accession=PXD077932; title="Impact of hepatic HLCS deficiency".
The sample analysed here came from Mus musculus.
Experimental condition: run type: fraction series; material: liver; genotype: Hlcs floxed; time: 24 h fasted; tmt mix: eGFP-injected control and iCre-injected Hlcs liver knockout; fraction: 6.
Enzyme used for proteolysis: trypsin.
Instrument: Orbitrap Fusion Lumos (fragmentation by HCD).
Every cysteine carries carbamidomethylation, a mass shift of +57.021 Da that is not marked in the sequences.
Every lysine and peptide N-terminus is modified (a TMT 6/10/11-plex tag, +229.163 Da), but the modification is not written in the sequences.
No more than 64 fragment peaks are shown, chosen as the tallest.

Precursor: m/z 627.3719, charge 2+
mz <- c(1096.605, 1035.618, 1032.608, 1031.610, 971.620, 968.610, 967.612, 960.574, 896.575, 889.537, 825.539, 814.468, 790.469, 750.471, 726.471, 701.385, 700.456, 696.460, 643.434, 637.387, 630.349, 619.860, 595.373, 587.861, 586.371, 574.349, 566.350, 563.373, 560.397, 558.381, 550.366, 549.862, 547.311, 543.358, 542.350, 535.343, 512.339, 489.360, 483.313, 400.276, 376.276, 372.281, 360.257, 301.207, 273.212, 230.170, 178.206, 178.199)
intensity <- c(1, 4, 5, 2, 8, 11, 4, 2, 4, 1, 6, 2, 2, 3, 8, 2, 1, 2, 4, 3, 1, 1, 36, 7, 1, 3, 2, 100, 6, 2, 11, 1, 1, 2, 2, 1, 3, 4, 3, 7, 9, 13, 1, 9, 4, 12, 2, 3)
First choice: AVM(ox)M(ox)AIK
ID confidence: very high
Formula: C49[13C]8H102N10[15N]2O14S2
Precursor error: +0.3 ppm
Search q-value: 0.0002
Protein match: Isoleucine--tRNA ligase, cytoplasmic (Iars1, Q8BU30)
Location: 911-917
Residues the ladder does not order: none
Annotation:
595.373 → precursor-CH4SO 2+
372.281 → a2
230.170 → intact tag
301.207 → b1
376.276 → y1
400.276 → b2
560.397 → y3
643.434 → y4-CH4SO
273.212 → a1
489.360 → y2
483.313 → b3-CH4SO
790.469 → y5-CH4SO
814.468 → b6-CH4SO
701.385 → b5-CH4SO
889.537 → y6-CH4SO
547.311 → b3
630.349 → b4-CH4SO